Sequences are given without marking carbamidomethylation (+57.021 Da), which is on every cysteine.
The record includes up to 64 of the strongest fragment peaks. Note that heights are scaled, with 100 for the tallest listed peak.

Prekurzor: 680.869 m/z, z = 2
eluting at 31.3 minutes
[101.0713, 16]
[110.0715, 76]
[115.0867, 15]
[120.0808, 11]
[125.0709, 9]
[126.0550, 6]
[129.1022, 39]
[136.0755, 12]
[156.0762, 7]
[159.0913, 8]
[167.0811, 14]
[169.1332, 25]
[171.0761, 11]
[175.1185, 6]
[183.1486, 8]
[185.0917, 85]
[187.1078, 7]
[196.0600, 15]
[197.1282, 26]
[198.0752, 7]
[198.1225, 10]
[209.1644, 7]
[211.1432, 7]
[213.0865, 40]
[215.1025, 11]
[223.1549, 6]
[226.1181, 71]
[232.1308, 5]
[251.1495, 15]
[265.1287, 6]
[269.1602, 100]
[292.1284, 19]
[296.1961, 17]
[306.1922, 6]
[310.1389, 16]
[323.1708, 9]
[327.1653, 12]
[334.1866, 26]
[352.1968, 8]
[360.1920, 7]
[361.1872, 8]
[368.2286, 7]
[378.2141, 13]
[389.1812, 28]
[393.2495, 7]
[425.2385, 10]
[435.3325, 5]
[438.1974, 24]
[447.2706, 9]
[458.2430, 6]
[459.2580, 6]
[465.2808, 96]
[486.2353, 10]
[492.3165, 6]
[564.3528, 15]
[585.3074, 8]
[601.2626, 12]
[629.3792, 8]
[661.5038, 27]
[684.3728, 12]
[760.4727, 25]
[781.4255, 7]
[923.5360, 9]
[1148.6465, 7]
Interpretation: DPPQYPVVPVHL (near certain)
Modifications: none
Chemical formula: C65H97N15O17
Matched intensity: 73%
Bonds covered: 8 of 11
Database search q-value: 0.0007
Protein: Non-secretory ribonuclease (RNASE2, P10153)
Location: 146-157
Observed mass: 1359.723 Da
Residues whose order the peaks leave open: D1-P2, P6-V7, H11-L12
Fragment assignments:
101.0713: immonium Q
110.0715: immonium H
136.0755: immonium Y
169.1332: int(PV-CO)
185.0917: a2+
197.1282: int(PV)
198.1225: int(PQ-CO)
213.0865: b2+
226.1181: int(PQ)
251.1495: y2-H2O+
269.1602: y2+
292.1284: b3-H2O+
296.1961: int(PVV)
310.1389: b3+
323.1708: int(PPQ)
334.1866: int(PVH)
360.1920: int(YPV)
368.2286: y3+
389.1812: int(PQY)
393.2495: int(PVVP)
438.1974: b4+
447.2706: y4-H2O+
459.2580: int(YPVV)
465.2808: y4+
486.2353: int(PPQY)
492.3165: int(PVVPV)
564.3528: y5+
601.2626: b5+
629.3792: int(PVVPVH)
684.3728: int(PQYPVV)
760.4727: y7+
923.5360: y8+
1148.6465: y10+

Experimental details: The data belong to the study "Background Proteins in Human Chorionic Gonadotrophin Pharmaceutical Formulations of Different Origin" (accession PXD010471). The sample was prepared from Homo sapiens. Proteins were proteolysed with trypsin. Instrument = Q Exactive; fragmentation = HCD.